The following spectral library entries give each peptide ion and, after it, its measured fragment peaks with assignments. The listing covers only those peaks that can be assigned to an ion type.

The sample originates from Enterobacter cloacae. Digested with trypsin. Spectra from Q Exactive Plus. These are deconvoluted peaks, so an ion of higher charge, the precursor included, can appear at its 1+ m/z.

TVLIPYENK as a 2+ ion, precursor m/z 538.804
84.045	108	immonium E-H2O
84.082	128	immonium K-NH3
86.097	800	immonium L/I
102.056	72	immonium E
129.103	198	y1-H2O
136.076	212	immonium Y
147.113	59	y1
173.129	992	a2
201.124	666	b2
261.124	63	int. PY
261.156	115	y2
314.208	305	b3
325.662	76	y5++
372.187	69	y3-H2O
504.210	52	int. PYEN
553.264	55	y4
632.304	58	y5-H2O
633.289	90	y5-NH3
650.316	999	y5
763.404	102	y6
876.479	187	y7
Confidence: almost certain, 99%